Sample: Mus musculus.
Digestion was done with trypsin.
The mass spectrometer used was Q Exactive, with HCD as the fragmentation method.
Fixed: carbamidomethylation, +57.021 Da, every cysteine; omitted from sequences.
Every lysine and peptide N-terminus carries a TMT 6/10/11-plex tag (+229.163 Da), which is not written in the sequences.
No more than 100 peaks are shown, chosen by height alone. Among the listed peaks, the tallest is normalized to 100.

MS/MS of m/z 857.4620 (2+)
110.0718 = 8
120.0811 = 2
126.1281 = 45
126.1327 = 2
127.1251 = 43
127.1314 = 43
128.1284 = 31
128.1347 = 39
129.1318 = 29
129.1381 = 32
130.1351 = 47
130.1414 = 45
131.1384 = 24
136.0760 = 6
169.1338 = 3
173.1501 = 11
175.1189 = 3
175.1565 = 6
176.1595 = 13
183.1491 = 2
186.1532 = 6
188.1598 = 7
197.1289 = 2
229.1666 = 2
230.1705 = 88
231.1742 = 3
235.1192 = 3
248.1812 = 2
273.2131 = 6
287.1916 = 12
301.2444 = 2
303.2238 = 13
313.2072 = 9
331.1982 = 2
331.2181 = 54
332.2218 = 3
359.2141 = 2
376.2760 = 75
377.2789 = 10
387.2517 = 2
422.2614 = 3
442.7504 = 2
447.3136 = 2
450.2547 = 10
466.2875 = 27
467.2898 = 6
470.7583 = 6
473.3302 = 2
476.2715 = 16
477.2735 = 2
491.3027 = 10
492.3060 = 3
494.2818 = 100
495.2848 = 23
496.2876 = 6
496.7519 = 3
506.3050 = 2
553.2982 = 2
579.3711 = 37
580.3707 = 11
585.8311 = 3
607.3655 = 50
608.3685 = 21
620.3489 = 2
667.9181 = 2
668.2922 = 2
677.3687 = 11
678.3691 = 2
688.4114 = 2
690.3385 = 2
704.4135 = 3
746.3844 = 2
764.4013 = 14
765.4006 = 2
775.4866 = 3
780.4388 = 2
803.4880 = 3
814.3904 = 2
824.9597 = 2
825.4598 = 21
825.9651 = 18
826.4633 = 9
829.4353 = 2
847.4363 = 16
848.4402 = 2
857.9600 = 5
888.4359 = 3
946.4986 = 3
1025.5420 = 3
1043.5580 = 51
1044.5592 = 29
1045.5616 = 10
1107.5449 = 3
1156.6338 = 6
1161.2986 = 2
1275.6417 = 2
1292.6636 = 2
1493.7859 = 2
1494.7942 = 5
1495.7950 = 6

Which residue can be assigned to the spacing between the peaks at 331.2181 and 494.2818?
With a residue mass of 163.0633, tyrosine (Y) matches the gap of 163.0637.

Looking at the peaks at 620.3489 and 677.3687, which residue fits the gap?
For a gap of 57.0198, the match is glycine (G), with residue mass 57.0215.

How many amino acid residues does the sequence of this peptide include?
Peptide length = 11 residues.

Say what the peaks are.
126.1281 = tag reporter | 126.1327 = tag reporter | 127.1251 = tag reporter | 127.1314 = tag reporter | 128.1284 = tag reporter | 128.1347 = tag reporter | 129.1318 = tag reporter | 129.1381 = tag reporter | 130.1351 = tag reporter | 130.1414 = tag reporter | 131.1384 = tag reporter | 136.0760 = imm Y | 169.1338 = int. PV-CO | 197.1289 = int. PV | 230.1705 = intact tag | 231.1742 = intact tag isotope | 303.2238 = a1 | 331.2181 = b1 | 332.2218 = b1 isotope | 376.2760 = y1 | 377.2789 = y1 isotope | 466.2875 = a2 | 467.2898 = a2 isotope | 476.2715 = b2-H2O | 477.2735 = b2-H2O isotope | 491.3027 = y2 | 492.3060 = y2 isotope | 494.2818 = b2 | 495.2848 = b2 isotope | 496.2876 = b2 2nd isotope | 496.7519 = y7-H2O^2+ | 579.3711 = a3 | 580.3707 = a3 isotope | 607.3655 = b3 | 608.3685 = b3 isotope | 620.3489 = y3 | 677.3687 = y4 | 678.3691 = y4 isotope | 704.4135 = b4 | 746.3844 = y5-H2O | 764.4013 = y5 | 765.4006 = y5 isotope | 775.4866 = a5 | 803.4880 = b5 | 825.4598 = p-CH4SO^2+ | 825.9651 = p-CH4SO^2+ isotope | 826.4633 = p-CH4SO^2+ 2nd isotope | 847.4363 = y6-CH4SO | 848.4402 = y6-CH4SO isotope | 946.4986 = y7-CH4SO | 1043.5580 = y8-CH4SO | 1044.5592 = y8-CH4SO isotope | 1045.5616 = y8-CH4SO 2nd isotope

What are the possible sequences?
TYIPVM(ox)SGEN(deam)K
Posterior probability: 99%

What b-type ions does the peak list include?
b1, b2, b3, b4 and b5.

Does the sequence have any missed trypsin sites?
None.